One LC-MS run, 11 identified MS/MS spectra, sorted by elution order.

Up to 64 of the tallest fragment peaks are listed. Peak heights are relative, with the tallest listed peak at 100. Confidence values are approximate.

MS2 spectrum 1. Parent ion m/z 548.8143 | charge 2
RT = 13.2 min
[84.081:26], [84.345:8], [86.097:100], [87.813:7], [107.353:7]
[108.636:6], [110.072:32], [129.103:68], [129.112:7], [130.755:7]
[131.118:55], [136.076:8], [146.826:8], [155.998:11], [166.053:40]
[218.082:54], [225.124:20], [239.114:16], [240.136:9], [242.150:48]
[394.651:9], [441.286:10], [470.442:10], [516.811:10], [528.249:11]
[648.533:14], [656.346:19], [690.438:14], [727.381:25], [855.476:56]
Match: LQKAKKYAM(ox)
ID confidence: very strong
Other contenders: n/a
Modifications: oxidation on M9 | Protein: Poly(U)-binding-splicing factor PUF60 (PUF60, Q9UHX1) | Stretches of unproven order: L1-Q2, K6-A8
Fragment annotation:
[84.081:26] (immonium K-NH3), [84.345:8] (?), [86.097:100] (immonium L/I), [87.813:7] (?), [107.353:7] (?)
[108.636:6] (?), [110.072:32] (?), [129.103:68] (?), [129.112:7] (?), [130.755:7] (?)
[131.118:55] (?), [136.076:8] (immonium Y), [146.826:8] (?), [155.998:11] (?), [166.053:40] (y1)
[218.082:54] (?), [225.124:20] (b2-NH3), [239.114:16] (?), [240.136:9] (?), [242.150:48] (b2)
[394.651:9] (?), [441.286:10] (b4), [470.442:10] (?), [516.811:10] (precursor-CH4SO(2+)), [528.249:11] (y4)
[648.533:14] (?), [656.346:19] (y5), [690.438:14] (?), [727.381:25] (y6), [855.476:56] (y7)

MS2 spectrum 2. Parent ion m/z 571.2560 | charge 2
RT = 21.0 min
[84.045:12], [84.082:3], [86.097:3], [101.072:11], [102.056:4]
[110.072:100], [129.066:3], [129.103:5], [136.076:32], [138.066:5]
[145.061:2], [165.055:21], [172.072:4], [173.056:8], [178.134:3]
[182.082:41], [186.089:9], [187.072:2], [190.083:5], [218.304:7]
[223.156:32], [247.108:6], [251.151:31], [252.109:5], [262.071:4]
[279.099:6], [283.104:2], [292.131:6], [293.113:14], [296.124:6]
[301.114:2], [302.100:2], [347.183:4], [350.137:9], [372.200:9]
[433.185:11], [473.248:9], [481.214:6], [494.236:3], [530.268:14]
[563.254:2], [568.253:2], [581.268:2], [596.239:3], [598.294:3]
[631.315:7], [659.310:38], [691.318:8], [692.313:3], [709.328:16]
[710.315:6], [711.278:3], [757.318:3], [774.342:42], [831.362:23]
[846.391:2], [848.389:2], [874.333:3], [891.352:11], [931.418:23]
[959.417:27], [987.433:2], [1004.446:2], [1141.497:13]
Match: HLNESQHNY
ID confidence: very strong
Other contenders: n/a
Modifications: none | Protein: Opioid growth factor receptor-like protein 1 (OGFRL1, Q5TC84) | Stretches of unproven order: N3-E4
Fragment annotation:
[84.045:12] (immonium E-H2O), [84.082:3] (?), [86.097:3] (immonium L/I), [101.072:11] (immonium Q), [102.056:4] (immonium E)
[110.072:100] (immonium H), [129.066:3] (?), [129.103:5] (?), [136.076:32] (immonium Y), [138.066:5] (?)
[145.061:2] (?), [165.055:21] (?), [172.072:4] (?), [173.056:8] (?), [178.134:3] (?)
[182.082:41] (y1), [186.089:9] (?), [187.072:2] (?), [190.083:5] (?), [218.304:7] (?)
[223.156:32] (a2), [247.108:6] (?), [251.151:31] (b2), [252.109:5] (internal-HN), [262.071:4] (?)
[279.099:6] (y2-NH3), [283.104:2] (?), [292.131:6] (?), [293.113:14] (?), [296.124:6] (y2)
[301.114:2] (?), [302.100:2] (?), [347.183:4] (b3-H2O), [350.137:9] (?), [372.200:9] (?)
[433.185:11] (y3), [473.248:9] (?), [481.214:6] (?), [494.236:3] (b4), [530.268:14] (?)
[563.254:2] (b5-H2O), [568.253:2] (?), [581.268:2] (b5), [596.239:3] (?), [598.294:3] (?)
[631.315:7] (?), [659.310:38] (?), [691.318:8] (b6-H2O), [692.313:3] (?), [709.328:16] (b6)
[710.315:6] (?), [711.278:3] (?), [757.318:3] (?), [774.342:42] (?), [831.362:23] (?)
[846.391:2] (b7), [848.389:2] (?), [874.333:3] (y7-NH3), [891.352:11] (y7), [931.418:23] (?)
[959.417:27] (?), [987.433:2] (?), [1004.446:2] (y8), [1141.497:13] (precursor)

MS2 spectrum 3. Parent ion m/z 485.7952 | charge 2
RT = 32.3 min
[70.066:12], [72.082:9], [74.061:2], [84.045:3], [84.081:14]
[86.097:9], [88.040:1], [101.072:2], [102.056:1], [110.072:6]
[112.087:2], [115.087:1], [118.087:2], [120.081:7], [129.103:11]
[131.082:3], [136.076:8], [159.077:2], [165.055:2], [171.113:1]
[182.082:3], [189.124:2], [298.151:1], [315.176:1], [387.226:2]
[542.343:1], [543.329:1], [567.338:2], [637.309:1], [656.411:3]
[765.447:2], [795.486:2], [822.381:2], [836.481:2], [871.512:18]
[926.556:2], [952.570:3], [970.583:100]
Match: SARIRPTAV
ID confidence: very strong
Other contenders: n/a
Modifications: none | Protein: SUN domain-containing protein 2 (SUN2, Q9UH99) | Stretches of unproven order: S1-A2, P6-T7
Fragment annotation:
[70.066:12] (immonium P), [72.082:9] (immonium V), [74.061:2] (immonium T), [84.045:3] (?), [84.081:14] (?)
[86.097:9] (immonium L/I), [88.040:1] (?), [101.072:2] (?), [102.056:1] (?), [110.072:6] (?)
[112.087:2] (immonium R-NH3), [115.087:1] (?), [118.087:2] (y1), [120.081:7] (?), [129.103:11] (?)
[131.082:3] (a2), [136.076:8] (?), [159.077:2] (b2), [165.055:2] (?), [171.113:1] (y2-H2O)
[182.082:3] (?), [189.124:2] (y2), [298.151:1] (b3-NH3), [315.176:1] (b3), [387.226:2] (y4)
[542.343:1] (?), [543.329:1] (y5), [567.338:2] (b5-NH3), [637.309:1] (?), [656.411:3] (y6)
[765.447:2] (b7-NH3), [795.486:2] (y7-NH3), [822.381:2] (?), [836.481:2] (b8-NH3), [871.512:18] (?)
[926.556:2] (?), [952.570:3] (?), [970.583:100] (precursor)

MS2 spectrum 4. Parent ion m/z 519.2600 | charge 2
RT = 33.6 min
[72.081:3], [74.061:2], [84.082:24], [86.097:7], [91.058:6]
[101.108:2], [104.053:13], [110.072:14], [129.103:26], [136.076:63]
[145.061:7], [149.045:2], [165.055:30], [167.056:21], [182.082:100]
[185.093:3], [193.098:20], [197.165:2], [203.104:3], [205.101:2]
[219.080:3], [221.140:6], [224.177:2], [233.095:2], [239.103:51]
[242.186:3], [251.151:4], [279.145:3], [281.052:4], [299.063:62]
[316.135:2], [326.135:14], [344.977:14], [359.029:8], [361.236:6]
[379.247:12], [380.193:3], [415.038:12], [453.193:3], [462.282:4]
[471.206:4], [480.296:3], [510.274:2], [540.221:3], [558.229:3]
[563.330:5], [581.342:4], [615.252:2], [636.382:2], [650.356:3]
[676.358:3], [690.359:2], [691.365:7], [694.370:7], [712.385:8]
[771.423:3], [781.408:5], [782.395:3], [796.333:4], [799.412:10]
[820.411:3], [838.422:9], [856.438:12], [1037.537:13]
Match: KIHTTMSGY
ID confidence: very strong
Other contenders: n/a
Modifications: none | Protein: Nucleolar protein 6 (NOL6, Q9H6R4) | Stretches of unproven order: K1-I2
Fragment annotation:
[72.081:3] (?), [74.061:2] (immonium T), [84.082:24] (immonium K-NH3), [86.097:7] (immonium L/I), [91.058:6] (?)
[101.108:2] (a1), [104.053:13] (immonium M), [110.072:14] (immonium H), [129.103:26] (?), [136.076:63] (immonium Y)
[145.061:7] (internal-SG), [149.045:2] (?), [165.055:30] (?), [167.056:21] (?), [182.082:100] (y1)
[185.093:3] (internal-TT-H2O), [193.098:20] (?), [197.165:2] (?), [203.104:3] (internal-TT), [205.101:2] (internal-TM-CO)
[219.080:3] (internal-MS), [221.140:6] (?), [224.177:2] (b2-H2O), [233.095:2] (internal-TM), [239.103:51] (y2)
[242.186:3] (b2), [251.151:4] (internal-IH), [279.145:3] (?), [281.052:4] (?), [299.063:62] (?)
[316.135:2] (?), [326.135:14] (y3), [344.977:14] (?), [359.029:8] (?), [361.236:6] (b3-H2O)
[379.247:12] (b3), [380.193:3] (?), [415.038:12] (?), [453.193:3] (?), [462.282:4] (b4-H2O)
[471.206:4] (internal-HTTM), [480.296:3] (b4), [510.274:2] (?), [540.221:3] (y5-H2O), [558.229:3] (y5)
[563.330:5] (b5-H2O), [581.342:4] (b5), [615.252:2] (?), [636.382:2] (?), [650.356:3] (?)
[676.358:3] (?), [690.359:2] (?), [691.365:7] (?), [694.370:7] (b6-H2O), [712.385:8] (b6)
[771.423:3] (a7), [781.408:5] (b7-H2O), [782.395:3] (b7-NH3), [796.333:4] (y7), [799.412:10] (b7)
[820.411:3] (?), [838.422:9] (b8-H2O), [856.438:12] (b8), [1037.537:13] (?)

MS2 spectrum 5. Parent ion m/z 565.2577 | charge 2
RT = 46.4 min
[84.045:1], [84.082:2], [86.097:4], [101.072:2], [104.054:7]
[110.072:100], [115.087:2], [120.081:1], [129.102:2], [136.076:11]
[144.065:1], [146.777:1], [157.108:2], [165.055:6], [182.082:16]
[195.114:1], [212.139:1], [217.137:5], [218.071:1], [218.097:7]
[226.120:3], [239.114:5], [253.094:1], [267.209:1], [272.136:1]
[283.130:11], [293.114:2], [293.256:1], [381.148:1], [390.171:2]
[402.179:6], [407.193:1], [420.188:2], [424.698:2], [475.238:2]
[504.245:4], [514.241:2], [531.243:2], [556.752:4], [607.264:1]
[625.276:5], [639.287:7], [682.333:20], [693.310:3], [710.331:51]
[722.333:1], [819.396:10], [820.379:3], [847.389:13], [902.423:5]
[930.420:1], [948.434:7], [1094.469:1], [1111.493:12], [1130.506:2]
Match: RDYFGAHTY
ID confidence: very strong
Other contenders: n/a
Modifications: none | Protein: 6-phosphogluconate dehydrogenase, decarboxylating (PGD, P52209) | Stretches of unproven order: R1-D2, Y3-G5
Fragment annotation:
[84.045:1] (?), [84.082:2] (?), [86.097:4] (?), [101.072:2] (?), [104.054:7] (?)
[110.072:100] (immonium H), [115.087:2] (?), [120.081:1] (immonium F), [129.102:2] (?), [136.076:11] (immonium Y)
[144.065:1] (?), [146.777:1] (?), [157.108:2] (?), [165.055:6] (?), [182.082:16] (y1)
[195.114:1] (?), [212.139:1] (?), [217.137:5] (?), [218.071:1] (?), [218.097:7] (?)
[226.120:3] (?), [239.114:5] (internal-HT), [253.094:1] (?), [267.209:1] (?), [272.136:1] (b2)
[283.130:11] (y2), [293.114:2] (?), [293.256:1] (?), [381.148:1] (?), [390.171:2] (?)
[402.179:6] (y3-H2O), [407.193:1] (?), [420.188:2] (y3), [424.698:2] (?), [475.238:2] (?)
[504.245:4] (?), [514.241:2] (?), [531.243:2] (?), [556.752:4] (?), [607.264:1] (?)
[625.276:5] (?), [639.287:7] (b5), [682.333:20] (a6), [693.310:3] (?), [710.331:51] (b6)
[722.333:1] (?), [819.396:10] (a7), [820.379:3] (?), [847.389:13] (b7), [902.423:5] (?)
[930.420:1] (b8-H2O), [948.434:7] (b8), [1094.469:1] (?), [1111.493:12] (?), [1130.506:2] (?)

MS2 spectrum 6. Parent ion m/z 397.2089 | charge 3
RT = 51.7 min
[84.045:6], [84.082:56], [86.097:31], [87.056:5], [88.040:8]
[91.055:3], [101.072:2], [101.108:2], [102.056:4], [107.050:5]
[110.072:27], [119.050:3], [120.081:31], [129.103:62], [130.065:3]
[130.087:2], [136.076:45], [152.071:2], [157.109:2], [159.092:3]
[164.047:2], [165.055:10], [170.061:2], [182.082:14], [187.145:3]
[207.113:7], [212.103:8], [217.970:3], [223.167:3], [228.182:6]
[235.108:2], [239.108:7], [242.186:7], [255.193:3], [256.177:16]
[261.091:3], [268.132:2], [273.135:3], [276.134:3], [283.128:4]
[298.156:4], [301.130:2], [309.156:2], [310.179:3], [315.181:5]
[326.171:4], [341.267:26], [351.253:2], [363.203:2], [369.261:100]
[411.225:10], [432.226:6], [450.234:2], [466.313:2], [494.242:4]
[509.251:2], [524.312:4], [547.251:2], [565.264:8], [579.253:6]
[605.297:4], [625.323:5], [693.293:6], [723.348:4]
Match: KSFSDTLKTY
ID confidence: very strong
Other contenders: n/a
Modifications: none | Protein: Programmed cell death protein 10 (PDCD10, Q9BUL8) | Stretches of unproven order: K1-F3
Fragment annotation:
[84.045:6] (?), [84.082:56] (immonium K-NH3), [86.097:31] (immonium L/I), [87.056:5] (?), [88.040:8] (immonium D)
[91.055:3] (?), [101.072:2] (?), [101.108:2] (a1), [102.056:4] (?), [107.050:5] (?)
[110.072:27] (?), [119.050:3] (?), [120.081:31] (immonium F), [129.103:62] (?), [130.065:3] (?)
[130.087:2] (?), [136.076:45] (immonium Y), [152.071:2] (?), [157.109:2] (?), [159.092:3] (?)
[164.047:2] (?), [165.055:10] (?), [170.061:2] (?), [182.082:14] (y1), [187.145:3] (?)
[207.113:7] (?), [212.103:8] (?), [217.970:3] (?), [223.167:3] (?), [228.182:6] (?)
[235.108:2] (?), [239.108:7] (?), [242.186:7] (?), [255.193:3] (?), [256.177:16] (?)
[261.091:3] (?), [268.132:2] (?), [273.135:3] (?), [276.134:3] (?), [283.128:4] (y2)
[298.156:4] (?), [301.130:2] (?), [309.156:2] (?), [310.179:3] (?), [315.181:5] (?)
[326.171:4] (?), [341.267:26] (?), [351.253:2] (?), [363.203:2] (b3), [369.261:100] (?)
[411.225:10] (y3), [432.226:6] (b4-H2O), [450.234:2] (b4), [466.313:2] (?), [494.242:4] (?)
[509.251:2] (?), [524.312:4] (y4), [547.251:2] (b5-H2O), [565.264:8] (b5), [579.253:6] (?)
[605.297:4] (?), [625.323:5] (?), [693.293:6] (?), [723.348:4] (y6-NH3)

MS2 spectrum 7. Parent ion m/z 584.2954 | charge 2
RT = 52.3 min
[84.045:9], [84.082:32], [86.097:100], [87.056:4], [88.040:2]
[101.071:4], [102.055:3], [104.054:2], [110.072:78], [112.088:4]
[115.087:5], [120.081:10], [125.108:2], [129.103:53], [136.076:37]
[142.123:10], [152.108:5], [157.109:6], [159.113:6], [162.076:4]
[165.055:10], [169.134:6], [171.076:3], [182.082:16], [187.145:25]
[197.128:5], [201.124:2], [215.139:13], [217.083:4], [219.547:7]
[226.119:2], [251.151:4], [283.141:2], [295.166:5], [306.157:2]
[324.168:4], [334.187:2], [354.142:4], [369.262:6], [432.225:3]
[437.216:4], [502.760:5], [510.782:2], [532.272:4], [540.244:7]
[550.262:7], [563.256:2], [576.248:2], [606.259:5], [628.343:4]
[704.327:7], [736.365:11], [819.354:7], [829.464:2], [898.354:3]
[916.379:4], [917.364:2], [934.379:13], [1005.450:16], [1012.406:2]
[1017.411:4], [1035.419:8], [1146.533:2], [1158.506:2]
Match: SVHTDPVHLY
ID confidence: very strong
Other contenders: n/a
Modifications: none | Protein: Ras GTPase-activating-like protein IQGAP3 (IQGAP3, Q86VI3) | Stretches of unproven order: S1-H3, T4-D5, P6-V7
Fragment annotation:
[84.045:9] (?), [84.082:32] (?), [86.097:100] (immonium L/I), [87.056:4] (?), [88.040:2] (immonium D)
[101.071:4] (?), [102.055:3] (?), [104.054:2] (?), [110.072:78] (immonium H), [112.088:4] (?)
[115.087:5] (?), [120.081:10] (?), [125.108:2] (?), [129.103:53] (?), [136.076:37] (immonium Y)
[142.123:10] (?), [152.108:5] (?), [157.109:6] (?), [159.113:6] (a2), [162.076:4] (?)
[165.055:10] (?), [169.134:6] (internal-PV-CO), [171.076:3] (?), [182.082:16] (y1), [187.145:25] (?)
[197.128:5] (internal-PV), [201.124:2] (?), [215.139:13] (?), [217.083:4] (internal-TD), [219.547:7] (?)
[226.119:2] (?), [251.151:4] (internal-HL), [283.141:2] (?), [295.166:5] (y2), [306.157:2] (b3-H2O)
[324.168:4] (b3), [334.187:2] (internal-PVH), [354.142:4] (internal-HTD), [369.262:6] (?), [432.225:3] (y3)
[437.216:4] (b8(2+)), [502.760:5] (?), [510.782:2] (?), [532.272:4] (?), [540.244:7] (b5)
[550.262:7] (?), [563.256:2] (?), [576.248:2] (?), [606.259:5] (?), [628.343:4] (y5)
[704.327:7] (?), [736.365:11] (b7), [819.354:7] (?), [829.464:2] (?), [898.354:3] (?)
[916.379:4] (?), [917.364:2] (?), [934.379:13] (?), [1005.450:16] (?), [1012.406:2] (?)
[1017.411:4] (?), [1035.419:8] (?), [1146.533:2] (?), [1158.506:2] (?)

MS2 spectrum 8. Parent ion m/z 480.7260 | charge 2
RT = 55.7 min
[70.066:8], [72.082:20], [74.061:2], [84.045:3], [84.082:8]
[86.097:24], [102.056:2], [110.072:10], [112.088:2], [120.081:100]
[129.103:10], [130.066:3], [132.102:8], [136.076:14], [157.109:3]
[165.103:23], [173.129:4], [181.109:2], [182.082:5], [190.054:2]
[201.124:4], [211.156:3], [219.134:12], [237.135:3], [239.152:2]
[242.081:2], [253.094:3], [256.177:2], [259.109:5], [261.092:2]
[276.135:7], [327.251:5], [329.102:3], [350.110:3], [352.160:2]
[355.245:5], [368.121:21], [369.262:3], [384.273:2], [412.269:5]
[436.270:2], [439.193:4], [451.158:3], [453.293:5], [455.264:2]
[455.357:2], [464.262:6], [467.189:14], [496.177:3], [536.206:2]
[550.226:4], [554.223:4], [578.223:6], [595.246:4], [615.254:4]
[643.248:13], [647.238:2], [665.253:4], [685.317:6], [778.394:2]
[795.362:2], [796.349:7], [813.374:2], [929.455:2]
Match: FQDDHVSL
ID confidence: very strong
Other contenders: n/a
Modifications: none | Protein: Structural maintenance of chromosomes flexible hinge domain-containing protein 1 (SMCHD1, A6NHR9) | Stretches of unproven order: none
Fragment annotation:
[70.066:8] (?), [72.082:20] (immonium V), [74.061:2] (?), [84.045:3] (immonium Q-NH3), [84.082:8] (?)
[86.097:24] (immonium L/I), [102.056:2] (?), [110.072:10] (immonium H), [112.088:2] (?), [120.081:100] (immonium F)
[129.103:10] (?), [130.066:3] (?), [132.102:8] (y1), [136.076:14] (?), [157.109:3] (?)
[165.103:23] (?), [173.129:4] (?), [181.109:2] (?), [182.082:5] (?), [190.054:2] (?)
[201.124:4] (y2-H2O), [211.156:3] (?), [219.134:12] (y2), [237.135:3] (internal-HV), [239.152:2] (?)
[242.081:2] (?), [253.094:3] (internal-DH), [256.177:2] (?), [259.109:5] (b2-NH3), [261.092:2] (?)
[276.135:7] (b2), [327.251:5] (?), [329.102:3] (?), [350.110:3] (?), [352.160:2] (internal-DHV)
[355.245:5] (?), [368.121:21] (internal-DDH), [369.262:3] (?), [384.273:2] (?), [412.269:5] (?)
[436.270:2] (?), [439.193:4] (internal-DHVS), [451.158:3] (?), [453.293:5] (?), [455.264:2] (y4)
[455.357:2] (?), [464.262:6] (?), [467.189:14] (internal-DDHV), [496.177:3] (internal-QDDH), [536.206:2] (?)
[550.226:4] (?), [554.223:4] (?), [578.223:6] (?), [595.246:4] (?), [615.254:4] (a5)
[643.248:13] (b5), [647.238:2] (?), [665.253:4] (?), [685.317:6] (y6), [778.394:2] (?)
[795.362:2] (y7-H2O), [796.349:7] (y7-NH3), [813.374:2] (y7), [929.455:2] (?)

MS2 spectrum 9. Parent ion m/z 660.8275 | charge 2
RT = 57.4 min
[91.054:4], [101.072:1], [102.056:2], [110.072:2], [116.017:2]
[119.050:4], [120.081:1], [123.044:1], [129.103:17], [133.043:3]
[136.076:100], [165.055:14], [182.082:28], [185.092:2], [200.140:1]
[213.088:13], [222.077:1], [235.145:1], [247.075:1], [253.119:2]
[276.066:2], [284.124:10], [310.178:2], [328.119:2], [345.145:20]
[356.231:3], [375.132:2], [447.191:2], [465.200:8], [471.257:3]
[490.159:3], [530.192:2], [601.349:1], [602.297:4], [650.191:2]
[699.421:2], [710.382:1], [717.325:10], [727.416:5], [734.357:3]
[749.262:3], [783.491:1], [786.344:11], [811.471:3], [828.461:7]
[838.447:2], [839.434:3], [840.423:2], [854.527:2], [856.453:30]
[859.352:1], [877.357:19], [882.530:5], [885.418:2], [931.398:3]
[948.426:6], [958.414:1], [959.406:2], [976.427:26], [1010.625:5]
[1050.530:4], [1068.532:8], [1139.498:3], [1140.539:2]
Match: QLRESLEPDAY
ID confidence: strong
Other contenders: n/a
Modifications: none | Protein: E3 ubiquitin-protein ligase RNF31 (RNF31, Q96EP0) | Stretches of unproven order: Q1-L6, P8-D9
Fragment annotation:
[91.054:4] (?), [101.072:1] (a1), [102.056:2] (immonium E), [110.072:2] (?), [116.017:2] (?)
[119.050:4] (?), [120.081:1] (?), [123.044:1] (?), [129.103:17] (?), [133.043:3] (?)
[136.076:100] (immonium Y), [165.055:14] (?), [182.082:28] (y1), [185.092:2] (internal-PD-CO), [200.140:1] (?)
[213.088:13] (internal-PD), [222.077:1] (?), [235.145:1] (?), [247.075:1] (?), [253.119:2] (y2)
[276.066:2] (?), [284.124:10] (internal-PDA), [310.178:2] (?), [328.119:2] (?), [345.145:20] (?)
[356.231:3] (?), [375.132:2] (?), [447.191:2] (y4-H2O), [465.200:8] (y4), [471.257:3] (?)
[490.159:3] (?), [530.192:2] (?), [601.349:1] (?), [602.297:4] (?), [650.191:2] (?)
[699.421:2] (a6), [710.382:1] (b6-NH3), [717.325:10] (?), [727.416:5] (b6), [734.357:3] (?)
[749.262:3] (?), [783.491:1] (?), [786.344:11] (?), [811.471:3] (?), [828.461:7] (a7)
[838.447:2] (b7-H2O), [839.434:3] (b7-NH3), [840.423:2] (?), [854.527:2] (?), [856.453:30] (b7)
[859.352:1] (?), [877.357:19] (?), [882.530:5] (?), [885.418:2] (?), [931.398:3] (?)
[948.426:6] (?), [958.414:1] (?), [959.406:2] (?), [976.427:26] (?), [1010.625:5] (?)
[1050.530:4] (b9-H2O), [1068.532:8] (b9), [1139.498:3] (?), [1140.539:2] (?)

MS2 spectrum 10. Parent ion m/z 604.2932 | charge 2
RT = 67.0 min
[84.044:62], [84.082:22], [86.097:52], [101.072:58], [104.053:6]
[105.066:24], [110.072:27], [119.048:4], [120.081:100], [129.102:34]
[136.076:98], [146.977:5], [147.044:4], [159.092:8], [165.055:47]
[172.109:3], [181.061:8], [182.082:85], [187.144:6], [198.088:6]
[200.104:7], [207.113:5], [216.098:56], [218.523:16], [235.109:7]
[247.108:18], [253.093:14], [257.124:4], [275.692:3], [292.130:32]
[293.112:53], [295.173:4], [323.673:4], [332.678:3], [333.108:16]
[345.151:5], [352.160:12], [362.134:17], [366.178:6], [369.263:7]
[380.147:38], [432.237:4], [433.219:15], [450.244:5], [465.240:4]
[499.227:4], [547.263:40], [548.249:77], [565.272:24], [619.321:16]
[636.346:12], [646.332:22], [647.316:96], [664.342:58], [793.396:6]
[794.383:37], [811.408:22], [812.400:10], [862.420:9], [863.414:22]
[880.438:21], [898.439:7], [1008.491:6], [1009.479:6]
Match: QAIHDVFSQY
ID confidence: very strong
Other contenders: n/a
Modifications: none | Protein: Actin-histidine N-methyltransferase (SETD3, Q86TU7) | Stretches of unproven order: Q1-A2, I3-H4
Fragment annotation:
[84.044:62] (immonium Q-NH3), [84.082:22] (?), [86.097:52] (immonium L/I), [101.072:58] (a1), [104.053:6] (?)
[105.066:24] (?), [110.072:27] (immonium H), [119.048:4] (?), [120.081:100] (immonium F), [129.102:34] (?)
[136.076:98] (immonium Y), [146.977:5] (?), [147.044:4] (?), [159.092:8] (?), [165.055:47] (?)
[172.109:3] (a2), [181.061:8] (?), [182.082:85] (y1), [187.144:6] (?), [198.088:6] (internal-SQ-H2O)
[200.104:7] (b2), [207.113:5] (internal-FS-CO), [216.098:56] (internal-SQ), [218.523:16] (?), [235.109:7] (internal-FS)
[247.108:18] (?), [253.093:14] (internal-HD), [257.124:4] (?), [275.692:3] (?), [292.130:32] (y2-H2O)
[293.112:53] (y2-NH3), [295.173:4] (b3-H2O), [323.673:4] (b6-H2O(2+)), [332.678:3] (b6(2+)), [333.108:16] (?)
[345.151:5] (?), [352.160:12] (internal-HDV), [362.134:17] (?), [366.178:6] (internal-IHD), [369.263:7] (?)
[380.147:38] (y3-NH3), [432.237:4] (b4-H2O), [433.219:15] (b4-NH3), [450.244:5] (b4), [465.240:4] (?)
[499.227:4] (internal-HDVF), [547.263:40] (b5-H2O), [548.249:77] (b5-NH3), [565.272:24] (b5), [619.321:16] (?)
[636.346:12] (a6), [646.332:22] (b6-H2O), [647.316:96] (b6-NH3), [664.342:58] (b6), [793.396:6] (b7-H2O)
[794.383:37] (b7-NH3), [811.408:22] (b7), [812.400:10] (?), [862.420:9] (?), [863.414:22] (?)
[880.438:21] (b8-H2O), [898.439:7] (b8), [1008.491:6] (y8), [1009.479:6] (b9-NH3)

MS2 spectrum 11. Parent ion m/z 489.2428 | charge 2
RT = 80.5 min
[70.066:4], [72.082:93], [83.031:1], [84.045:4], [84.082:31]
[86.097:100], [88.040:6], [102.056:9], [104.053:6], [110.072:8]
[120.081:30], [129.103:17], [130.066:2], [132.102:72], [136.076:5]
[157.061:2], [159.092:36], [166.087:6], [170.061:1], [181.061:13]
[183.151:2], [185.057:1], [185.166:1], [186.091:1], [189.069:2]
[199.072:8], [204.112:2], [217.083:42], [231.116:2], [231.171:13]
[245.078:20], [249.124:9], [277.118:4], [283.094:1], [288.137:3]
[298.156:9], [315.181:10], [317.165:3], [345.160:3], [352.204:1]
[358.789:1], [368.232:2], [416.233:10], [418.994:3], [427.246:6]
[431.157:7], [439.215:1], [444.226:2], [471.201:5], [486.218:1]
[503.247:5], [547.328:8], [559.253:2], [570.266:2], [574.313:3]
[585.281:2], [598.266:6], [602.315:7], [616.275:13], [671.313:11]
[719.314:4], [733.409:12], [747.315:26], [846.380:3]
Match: DEWKGMVL
ID confidence: very strong
Other contenders: n/a
Modifications: none | Protein: Spindlin-4 (SPIN4, Q56A73) | Stretches of unproven order: D1-E2
Fragment annotation:
[70.066:4] (?), [72.082:93] (immonium V), [83.031:1] (?), [84.045:4] (immonium E-H2O), [84.082:31] (immonium K-NH3)
[86.097:100] (immonium L/I), [88.040:6] (a1), [102.056:9] (immonium E), [104.053:6] (immonium M), [110.072:8] (?)
[120.081:30] (?), [129.103:17] (?), [130.066:2] (?), [132.102:72] (y1), [136.076:5] (?)
[157.061:2] (?), [159.092:36] (immonium W), [166.087:6] (?), [170.061:1] (?), [181.061:13] (?)
[183.151:2] (?), [185.057:1] (?), [185.166:1] (?), [186.091:1] (?), [189.069:2] (internal-GM)
[199.072:8] (?), [204.112:2] (?), [217.083:42] (a2), [231.116:2] (internal-MV), [231.171:13] (y2)
[245.078:20] (b2), [249.124:9] (?), [277.118:4] (?), [283.094:1] (?), [288.137:3] (internal-GMV)
[298.156:9] (?), [315.181:10] (internal-WK), [317.165:3] (internal-KGM), [345.160:3] (?), [352.204:1] (?)
[358.789:1] (?), [368.232:2] (?), [416.233:10] (internal-KGMV), [418.994:3] (?), [427.246:6] (?)
[431.157:7] (b3), [439.215:1] (?), [444.226:2] (internal-EWK), [471.201:5] (?), [486.218:1] (?)
[503.247:5] (internal-WKGM), [547.328:8] (y5), [559.253:2] (b4), [570.266:2] (?), [574.313:3] (?)
[585.281:2] (?), [598.266:6] (b5-H2O), [602.315:7] (?), [616.275:13] (b5), [671.313:11] (?)
[719.314:4] (?), [733.409:12] (y6), [747.315:26] (b6), [846.380:3] (b7)

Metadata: Species sampled: Homo sapiens. Conditions of this sample: extract: MHC class I immunoprecipitated peptides. Protease digestion: not performed. Source instrument: orbitrap.